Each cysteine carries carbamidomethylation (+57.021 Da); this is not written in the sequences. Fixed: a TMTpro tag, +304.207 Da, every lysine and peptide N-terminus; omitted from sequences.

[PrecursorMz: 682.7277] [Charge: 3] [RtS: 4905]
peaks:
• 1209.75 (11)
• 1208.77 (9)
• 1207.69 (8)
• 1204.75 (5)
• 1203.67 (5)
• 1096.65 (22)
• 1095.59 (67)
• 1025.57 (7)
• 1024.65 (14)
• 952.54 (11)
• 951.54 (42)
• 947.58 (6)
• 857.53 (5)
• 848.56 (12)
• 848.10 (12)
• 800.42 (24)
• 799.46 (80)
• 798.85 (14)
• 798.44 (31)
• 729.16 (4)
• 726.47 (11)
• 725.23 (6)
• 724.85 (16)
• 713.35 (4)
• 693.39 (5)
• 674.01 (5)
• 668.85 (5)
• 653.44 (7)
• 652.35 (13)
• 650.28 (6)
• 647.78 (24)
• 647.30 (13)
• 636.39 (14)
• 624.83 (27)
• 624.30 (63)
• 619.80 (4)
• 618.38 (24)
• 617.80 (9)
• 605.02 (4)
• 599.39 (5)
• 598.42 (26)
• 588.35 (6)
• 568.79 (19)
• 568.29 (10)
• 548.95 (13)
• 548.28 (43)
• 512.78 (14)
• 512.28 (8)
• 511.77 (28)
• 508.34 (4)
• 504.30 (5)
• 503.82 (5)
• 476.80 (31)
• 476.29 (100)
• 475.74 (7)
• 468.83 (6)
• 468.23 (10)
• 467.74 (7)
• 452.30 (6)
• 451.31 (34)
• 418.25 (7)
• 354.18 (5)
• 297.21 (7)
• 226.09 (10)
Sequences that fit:
- FYALPQAPQQFK (near certain, 99%)
Modified residues: only the fixed ones | Formula: C86[13C]14H150N18[15N]4O23 | Precursor error: +0.9 ppm | Backbone bonds with an ion: 7 of 11 | Protein match: Aspartate--tRNA ligase (aspS, A0ABY3WCB5) | Position in protein: 191-202 | Protein's organism: Streptomyces formicae | Observed mass: 2045.161 Da | Stretches of unproven order: Y2-L4, P5-Q6, P8-Q9
Fragment assignments: y(1) 2+ (226.09); y(1) (451.31); b(1) (452.30); y(5) 2+ (476.29); y(6) 2+ (511.77); b(7) 2+ (548.28); y(2) (598.42); y(2) 13C (599.39); y(8) 2+ (624.30); b(9)-H2O 2+ or b(9)-NH3 2+ (652.35); b(10) 2+ (724.85); y(3) (726.47); b(11) 2+ (798.85); b(4) (799.46); b(4) 13C (800.42); y(5) (951.54); y(5) 13C (952.54); b(6) (1024.65); b(6) 13C (1025.57); b(7) (1095.59); b(7) 13C (1096.65)

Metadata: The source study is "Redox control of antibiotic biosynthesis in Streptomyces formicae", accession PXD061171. Sample origin: Streptomyces formicae. The sample: material: whole-cell biomass; medium: SFM agar; time: 5 days growth. The digesting enzyme was trypsin. Data were collected with CID fragmentation on Orbitrap Eclipse. Low-resolution MS/MS; allow 0.5 m/z on fragment masses.